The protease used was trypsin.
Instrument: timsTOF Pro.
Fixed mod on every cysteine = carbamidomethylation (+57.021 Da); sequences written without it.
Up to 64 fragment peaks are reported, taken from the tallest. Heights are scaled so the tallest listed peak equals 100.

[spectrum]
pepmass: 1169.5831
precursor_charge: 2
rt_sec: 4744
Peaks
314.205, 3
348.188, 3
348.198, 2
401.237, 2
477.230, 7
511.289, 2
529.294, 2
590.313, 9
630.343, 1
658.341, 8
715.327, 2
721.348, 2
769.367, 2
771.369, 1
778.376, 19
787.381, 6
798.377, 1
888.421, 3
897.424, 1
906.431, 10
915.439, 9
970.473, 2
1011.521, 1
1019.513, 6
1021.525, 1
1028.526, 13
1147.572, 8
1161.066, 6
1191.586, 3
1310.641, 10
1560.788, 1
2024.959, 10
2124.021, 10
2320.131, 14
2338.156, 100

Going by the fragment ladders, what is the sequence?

Precursor record: m/z 1169.5831 | charge 2+ | neutral mass 2337.152 Da.

Here is the y series, read from the C-terminus and starting from water plus a proton (19.018):
y ion 348.188: +329.170 = an unassigned stretch
y ion 477.230: +129.042 = E
y ion 590.313: +113.083 = L/I
y ion 721.348: +131.035 = M
y ion 778.376: +57.028 = G
y ion 906.431: +128.055 = Q
y ion 1019.513: +113.082 = L/I
y ion 1147.572: +128.059 = Q
y ion 1310.641: +163.069 = Y
y ion 2024.959: +714.318 = an unassigned stretch
y ion 2124.021: +99.062 = V
Mass difference, last y ion to MH+: 214.14 = a gap (could be L/I + T, in either order)

b series, reading in from the N-terminus, initial value a proton (1.007):
b ion 314.205: +313.198 = an unassigned stretch
b ion 401.237: +87.032 = S
b ion 529.294: +128.057 = Q
b ion 658.341: +129.047 = E
b ion 787.381: +129.040 = E
b ion 915.439: +128.058 = Q
b ion 1028.526: +113.087 = L/I
b ion 1191.586: +163.060 = Y
b ion 1560.788: +369.202 = an unassigned stretch

Reading, N- to C-terminus: <gap 214.14>VSQEEQLYQLQGMLE<gap 329.170> (unresolved stretches are given as masses). Any L could be I.

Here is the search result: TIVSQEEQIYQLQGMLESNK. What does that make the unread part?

TI accounts for the 214.14 gap (calc. 214.132).
SNK accounts for the 329.170 gap (calc. 329.170).
The whole peptide comes to 2337.152 Da, against 2337.152 measured.

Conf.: 99%
Ion assignments: 314.21 [b3] | 348.19 [y3] | 401.24 [b4] | 477.23 [y4] | 511.29 [b5-18] | 529.29 [b5] | 590.31 [y5] | 630.34 [a6] | 658.34 [b6] | 721.35 [y6] | 769.37 [b7-18] | 778.38 [y7] | 787.38 [b7] | 888.42 [y8-18] | 897.42 [b8-18] | 906.43 [y8] | 915.44 [b8] | 1019.51 [y9] | 1028.53 [b9] | 1147.57 [y10] | 1161.07 [parent-17^2] | 1191.59 [b10] | 1310.64 [y11] | 1560.79 [b13] | 2024.96 [y17] | 2124.02 [y18] | 2338.16 [parent]